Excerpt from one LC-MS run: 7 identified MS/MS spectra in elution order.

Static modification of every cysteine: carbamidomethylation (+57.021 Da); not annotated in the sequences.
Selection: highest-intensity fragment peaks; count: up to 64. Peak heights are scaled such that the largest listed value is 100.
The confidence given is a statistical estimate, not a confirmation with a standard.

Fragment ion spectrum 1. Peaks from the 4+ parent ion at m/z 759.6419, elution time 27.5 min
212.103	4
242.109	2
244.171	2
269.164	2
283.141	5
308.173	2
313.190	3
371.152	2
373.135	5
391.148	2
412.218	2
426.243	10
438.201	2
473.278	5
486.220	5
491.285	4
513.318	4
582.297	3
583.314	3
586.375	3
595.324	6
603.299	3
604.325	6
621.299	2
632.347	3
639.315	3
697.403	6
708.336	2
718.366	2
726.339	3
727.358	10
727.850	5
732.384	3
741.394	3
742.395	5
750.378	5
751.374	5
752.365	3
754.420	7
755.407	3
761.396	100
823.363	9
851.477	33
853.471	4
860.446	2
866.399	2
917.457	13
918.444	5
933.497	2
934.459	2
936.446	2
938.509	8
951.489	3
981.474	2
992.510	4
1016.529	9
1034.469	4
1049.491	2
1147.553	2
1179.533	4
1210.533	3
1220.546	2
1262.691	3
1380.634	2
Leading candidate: ALQPGQPGTTPPQDAAQDPNLSPGPSPAVAR
Assignment confidence: very likely
Modified residues: none
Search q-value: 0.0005
Protein: 11-beta-hydroxysteroid dehydrogenase type 2 (HSD11B2, P80365)
Residues: 375-405
Taxon: Homo sapiens
Neutral mass: 3034.538 Da
Peak assignments:
y9	851.477
y9 2+	426.243
y10	938.509
y8	754.420
y7	697.403
b6	595.324
internal QPG	283.141
y5	513.318
b3	313.190
b10	951.489
y13	1262.691
internal PPQD	438.201
internal PNLS	412.218
b10-NH3	934.459

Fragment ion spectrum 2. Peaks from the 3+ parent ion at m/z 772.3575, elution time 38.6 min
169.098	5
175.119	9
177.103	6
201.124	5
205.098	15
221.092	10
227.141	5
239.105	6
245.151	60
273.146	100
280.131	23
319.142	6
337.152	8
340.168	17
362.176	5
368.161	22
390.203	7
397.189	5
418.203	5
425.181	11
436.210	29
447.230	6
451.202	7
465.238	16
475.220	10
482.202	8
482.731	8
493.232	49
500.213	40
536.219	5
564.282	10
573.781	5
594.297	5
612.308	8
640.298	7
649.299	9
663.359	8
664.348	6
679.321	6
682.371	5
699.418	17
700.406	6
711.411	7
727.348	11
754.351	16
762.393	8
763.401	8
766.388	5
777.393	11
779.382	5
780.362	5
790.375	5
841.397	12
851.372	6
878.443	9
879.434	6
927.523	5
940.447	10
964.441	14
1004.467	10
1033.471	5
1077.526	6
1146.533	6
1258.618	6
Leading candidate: IPDDHAISDLSM[Oxidation]YNYIEM[Oxidation]R
Assignment confidence: very likely
Modified residues: oxidation on M12 and oxidation on M18
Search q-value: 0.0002
Protein: Kynurenine 3-monooxygenase (KMO, O15229)
Residues: 350-368
Taxon: Homo sapiens
Neutral mass: 2314.051 Da
Peak assignments:
b9	964.441
y6	841.397
y5	727.348
y6-CH4SO	777.393
y7	1004.467
y4	564.282
b6	649.299
y1	175.119
b7	762.393
b9 2+	482.731
y3	451.202
b11-H2O	1146.533
b10	1077.526
b11-H2O 2+	573.781

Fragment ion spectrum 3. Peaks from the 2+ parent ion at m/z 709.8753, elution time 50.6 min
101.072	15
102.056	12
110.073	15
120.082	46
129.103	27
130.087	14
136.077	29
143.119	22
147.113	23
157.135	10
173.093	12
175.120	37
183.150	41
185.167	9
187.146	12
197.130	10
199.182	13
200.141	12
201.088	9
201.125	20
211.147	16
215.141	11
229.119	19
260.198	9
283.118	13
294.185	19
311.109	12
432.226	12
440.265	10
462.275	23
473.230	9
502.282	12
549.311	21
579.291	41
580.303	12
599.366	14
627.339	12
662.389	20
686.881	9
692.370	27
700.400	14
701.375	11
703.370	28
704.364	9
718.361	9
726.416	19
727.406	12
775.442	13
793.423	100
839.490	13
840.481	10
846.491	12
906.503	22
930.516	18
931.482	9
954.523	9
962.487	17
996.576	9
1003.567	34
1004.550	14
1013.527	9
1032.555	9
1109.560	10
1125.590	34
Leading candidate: DLLM[Oxidation]NLGQEITR
Assignment confidence: very likely
Modified residues: oxidation on M4
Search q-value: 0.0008
Protein: mRNA export factor GLE1 (GLE1, Q53GS7)
Residues: 320-331
Taxon: Homo sapiens
Neutral mass: 1417.736 Da
Peak assignments:
y1	175.120
y6	703.370
a2	201.125
b2	229.119
y8	930.516
immonium Q	101.072
immonium E	102.056

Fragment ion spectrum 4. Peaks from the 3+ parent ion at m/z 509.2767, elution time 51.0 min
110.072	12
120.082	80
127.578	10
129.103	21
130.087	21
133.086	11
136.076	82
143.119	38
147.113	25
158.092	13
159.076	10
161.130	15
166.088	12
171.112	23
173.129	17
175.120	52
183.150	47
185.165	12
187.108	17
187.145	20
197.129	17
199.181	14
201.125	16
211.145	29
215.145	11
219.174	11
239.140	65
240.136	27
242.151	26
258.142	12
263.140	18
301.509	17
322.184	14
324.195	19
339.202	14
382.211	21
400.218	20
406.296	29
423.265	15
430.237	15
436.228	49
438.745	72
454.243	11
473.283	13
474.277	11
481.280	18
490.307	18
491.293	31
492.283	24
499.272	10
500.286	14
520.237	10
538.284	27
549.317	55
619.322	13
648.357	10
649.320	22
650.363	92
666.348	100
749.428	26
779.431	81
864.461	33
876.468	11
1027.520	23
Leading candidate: GTVAAVYDVTLNFR
Assignment confidence: near certain
Modified residues: none
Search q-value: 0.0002
Protein: 1-acyl-sn-glycerol-3-phosphate acyltransferase gamma (AGPAT3, Q9NRZ7)
Residues: 220-233
Taxon: Homo sapiens
Neutral mass: 1524.808 Da
Peak assignments:
y5	650.363
immonium Y	136.076
immonium F	120.082
y4	549.317
y1	175.120
y3	436.228
y7	864.461
b3-H2O	240.136
internal VAA	242.151
y6	749.428
y8	1027.520
b5-H2O	382.211
b5	400.218
b6-H2O	481.280
y2	322.184
y1-NH3	158.092
b3	258.142
b2	159.076

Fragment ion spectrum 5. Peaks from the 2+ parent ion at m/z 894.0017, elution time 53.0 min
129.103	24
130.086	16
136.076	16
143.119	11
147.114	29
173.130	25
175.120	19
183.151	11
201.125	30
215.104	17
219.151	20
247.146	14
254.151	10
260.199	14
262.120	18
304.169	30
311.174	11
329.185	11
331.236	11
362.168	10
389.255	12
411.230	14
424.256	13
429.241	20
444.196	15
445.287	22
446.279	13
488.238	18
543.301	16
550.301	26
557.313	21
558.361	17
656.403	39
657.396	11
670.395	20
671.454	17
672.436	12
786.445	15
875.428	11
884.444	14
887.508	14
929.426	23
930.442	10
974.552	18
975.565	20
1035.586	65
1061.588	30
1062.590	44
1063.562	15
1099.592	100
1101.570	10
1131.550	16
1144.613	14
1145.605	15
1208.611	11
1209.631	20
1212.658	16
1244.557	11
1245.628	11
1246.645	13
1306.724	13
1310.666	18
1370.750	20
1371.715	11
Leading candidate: FVGLGTLPM[Oxidation]QAPELAVK
Assignment confidence: very likely
Modified residues: oxidation on M9
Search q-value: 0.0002
Protein: 2-amino-3-carboxymuconate-6-semialdehyde decarboxylase (ACMSD, Q8TDX5)
Residues: 111-127
Taxon: Homo sapiens
Neutral mass: 1785.989 Da
Peak assignments:
y10	1099.592
y10-CH4SO	1035.586
y6	656.403
b3	304.169
y1	147.114
y10 2+	550.301
y1-H2O	129.103
b6-H2O	557.313
a2	219.151
y13	1370.750
b7-H2O	670.395
y1-NH3	130.086
y11	1212.658
internal PM[Oxidation]QA	444.196
b2	247.146
internal APEL	411.230
internal GLGT	329.185
Likely co-fragmented peptide: VDFNTM[Oxidation]SSTDLLNALK (2+, m/z 892.95): b2 215.104, y2 260.199, y3 331.236, y5 558.361, y6 671.454, y10 1061.588

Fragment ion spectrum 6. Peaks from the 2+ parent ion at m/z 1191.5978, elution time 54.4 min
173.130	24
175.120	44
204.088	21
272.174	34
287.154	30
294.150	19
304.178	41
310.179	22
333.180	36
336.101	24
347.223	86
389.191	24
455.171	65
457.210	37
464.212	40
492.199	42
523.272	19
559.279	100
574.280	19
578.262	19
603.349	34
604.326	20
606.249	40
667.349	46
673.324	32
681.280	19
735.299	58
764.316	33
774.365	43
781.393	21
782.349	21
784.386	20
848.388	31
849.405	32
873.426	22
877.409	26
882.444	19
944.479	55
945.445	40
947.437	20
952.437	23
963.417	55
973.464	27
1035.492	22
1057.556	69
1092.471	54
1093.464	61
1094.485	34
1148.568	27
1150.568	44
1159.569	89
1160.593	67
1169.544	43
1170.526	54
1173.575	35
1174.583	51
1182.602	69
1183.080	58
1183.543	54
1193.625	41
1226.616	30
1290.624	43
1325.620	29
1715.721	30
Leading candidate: EEGWLAEHM[Oxidation]LILGITNPEGEK
Assignment confidence: very likely
Modified residues: oxidation on M9
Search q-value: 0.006
Protein: Phosphoenolpyruvate carboxykinase, cytosolic [GTP] (PCK1, P35558)
Residues: 257-277
Taxon: Homo sapiens
Neutral mass: 2381.181 Da
Peak assignments:
y5	559.279
p-H2O 2+	1182.602
y10	1057.556
p-NH3 2+	1183.080
y9	944.479
y7	774.365
y3	333.180
y6	673.324
b11	1325.620
b8	952.437

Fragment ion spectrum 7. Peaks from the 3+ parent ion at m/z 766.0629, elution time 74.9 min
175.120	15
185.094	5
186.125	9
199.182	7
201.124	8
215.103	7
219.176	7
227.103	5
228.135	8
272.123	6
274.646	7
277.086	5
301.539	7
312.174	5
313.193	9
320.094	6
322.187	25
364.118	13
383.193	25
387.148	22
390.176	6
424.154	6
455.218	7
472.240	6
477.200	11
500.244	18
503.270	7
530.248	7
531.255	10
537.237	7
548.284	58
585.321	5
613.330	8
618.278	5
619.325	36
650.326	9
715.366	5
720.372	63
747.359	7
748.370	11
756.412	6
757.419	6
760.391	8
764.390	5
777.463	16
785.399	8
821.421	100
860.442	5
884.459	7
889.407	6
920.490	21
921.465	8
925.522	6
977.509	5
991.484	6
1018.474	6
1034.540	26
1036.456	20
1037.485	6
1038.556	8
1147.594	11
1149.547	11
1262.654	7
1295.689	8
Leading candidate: GDVDILM[Oxidation]EFLLNVTTAPEFR
Assignment confidence: near certain
Modified residues: oxidation on M7
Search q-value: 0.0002
Protein: Cytochrome b-c1 complex subunit 2, mitochondrial (UQCRC2, P22695)
Residues: 128-147
Taxon: Homo sapiens
Neutral mass: 2295.167 Da
Peak assignments:
y7	821.421
y6	720.372
y4	548.284
y5	619.325
y9	1034.540
y2	322.187
b4	387.148
y8	920.490
b9	1036.456
b5	500.244
y1	175.120
b10	1149.547
y10	1147.594
y4-NH3	531.255
b6	613.330
internal VT	201.124
p-NH3 3+	760.391
internal LN	228.135
b11	1262.654
internal LM[Oxidation]EF	537.237
internal DV	215.103
y4 2+	274.646
b9-H2O	1018.474
b3	272.123
a5	472.240
b8	889.407
internal M[Oxidation]EF	424.154
internal M[Oxidation]E	277.086
internal PE	227.103

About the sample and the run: Source organism: Homo sapiens. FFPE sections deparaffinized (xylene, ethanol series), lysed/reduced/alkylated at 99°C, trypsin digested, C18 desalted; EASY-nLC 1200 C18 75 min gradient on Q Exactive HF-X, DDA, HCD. Recorded for this sample: material: kidney biopsy, formalin-fixed paraffin-embedded; clinical group: focal segmental glomerulosclerosis (children). The protease here was trypsin. MS2 fragmentation method: HCD.